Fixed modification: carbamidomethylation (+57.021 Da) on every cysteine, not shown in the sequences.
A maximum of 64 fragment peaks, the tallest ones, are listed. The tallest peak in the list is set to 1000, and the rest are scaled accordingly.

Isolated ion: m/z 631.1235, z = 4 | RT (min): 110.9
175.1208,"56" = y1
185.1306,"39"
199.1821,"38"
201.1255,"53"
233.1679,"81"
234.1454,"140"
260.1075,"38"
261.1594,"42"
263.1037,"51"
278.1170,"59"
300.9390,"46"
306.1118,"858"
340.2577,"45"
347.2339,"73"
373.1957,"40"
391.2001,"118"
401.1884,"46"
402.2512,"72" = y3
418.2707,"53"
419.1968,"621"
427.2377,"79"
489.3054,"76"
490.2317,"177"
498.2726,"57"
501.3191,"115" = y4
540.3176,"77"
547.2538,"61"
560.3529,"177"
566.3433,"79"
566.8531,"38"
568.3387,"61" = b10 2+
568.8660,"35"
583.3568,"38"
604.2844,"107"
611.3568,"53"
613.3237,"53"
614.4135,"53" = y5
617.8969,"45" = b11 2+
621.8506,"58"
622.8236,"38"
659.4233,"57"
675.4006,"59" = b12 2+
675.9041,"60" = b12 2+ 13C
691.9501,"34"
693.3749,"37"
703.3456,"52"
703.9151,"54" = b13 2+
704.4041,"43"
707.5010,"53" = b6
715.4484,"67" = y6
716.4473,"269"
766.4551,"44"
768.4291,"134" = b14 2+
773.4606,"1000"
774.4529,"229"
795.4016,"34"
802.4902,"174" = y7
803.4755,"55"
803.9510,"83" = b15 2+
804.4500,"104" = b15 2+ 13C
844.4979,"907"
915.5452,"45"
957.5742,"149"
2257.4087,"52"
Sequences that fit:
  RKPLVIIAEDVDGEALSTLVLNR: 90%
Modifications: none
Molecular formula: C111H193N31O35
Monoisotopic mass: 2520.4275 Da
Precursor mass error: +14.8 ppm
Explained intensity: 15%
Bond coverage: 13 of 22
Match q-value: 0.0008
From protein: 60 kDa heat shock protein, mitochondrial (HSPD1, P10809)
Location: 268-290
Protein's organism: Homo sapiens
Observed mass: 2520.465 Da
Specificity: one end was not made by the enzyme
Stretches of unproven order: R1-I6, I7-D10, L21-N22

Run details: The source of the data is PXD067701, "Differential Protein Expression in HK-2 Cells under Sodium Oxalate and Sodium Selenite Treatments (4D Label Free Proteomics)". Species of origin: Homo sapiens. Conditions of this sample: strain: HK-2; material: cells. The proteins underwent trypsin digestion. Acquisition details: instrument Q Exactive, fragmentation HCD.